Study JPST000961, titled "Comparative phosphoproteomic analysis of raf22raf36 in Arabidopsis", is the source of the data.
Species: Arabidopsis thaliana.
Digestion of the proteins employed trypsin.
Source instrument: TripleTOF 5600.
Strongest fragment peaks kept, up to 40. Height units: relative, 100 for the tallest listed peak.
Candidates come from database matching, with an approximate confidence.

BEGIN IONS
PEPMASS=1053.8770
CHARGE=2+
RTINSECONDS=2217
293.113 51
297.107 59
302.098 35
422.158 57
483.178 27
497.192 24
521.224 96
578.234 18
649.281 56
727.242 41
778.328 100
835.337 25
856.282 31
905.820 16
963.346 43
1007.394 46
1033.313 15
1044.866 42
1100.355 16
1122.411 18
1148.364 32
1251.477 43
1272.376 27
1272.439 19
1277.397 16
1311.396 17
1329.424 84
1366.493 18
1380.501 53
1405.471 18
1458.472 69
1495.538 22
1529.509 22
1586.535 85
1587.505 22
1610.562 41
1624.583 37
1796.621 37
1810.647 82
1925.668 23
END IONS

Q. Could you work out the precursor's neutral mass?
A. 2105.739 Da, calculated as (m/z − 1.00728) × 2.

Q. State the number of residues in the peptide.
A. Length: 19 residues.

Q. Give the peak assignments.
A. 297.107 = y2 +DY, 483.178 = y4 +GE, 727.242 = y6 +DE, 856.282 = y7 +E, 1100.355 = y9 +DE, 1329.424 = y12 +GGD, 1458.472 = y13 +E, 1529.509 = y14 +A, 1586.535 = y15 +G, 293.113 = b2 +YE, 422.158 = b3 +E, 521.224 = b4 +V, 649.281 = b6 +GA, 778.328 = b7 +E, 835.337 = b8 +G, 1007.394 = b10 +GD, 1122.411 = b11 +D, 1251.477 = b12 +E, 1380.501 = b13 +E, 1495.538 = b14 +D, 1624.583 = b15 +E, 1810.647 = b17 +GE, 1925.668 = b18 +D, 1311.396 = y12-H2O, 1796.621 = y17-H2O, 1044.866 = p-H2O(2+), 302.098 = int DEG

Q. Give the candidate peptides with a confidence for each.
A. YEEVGAEGGDDEEDEGEDY
Est. probability: 99%

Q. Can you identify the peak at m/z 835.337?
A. It is b8 at m/z 835.337: the first 8 residues (YEEVGAEG), charge 1+.

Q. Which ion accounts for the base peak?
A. m/z 778.328 is identified as b7, representing the first 7 residues (YEEVGAE), charge 1+.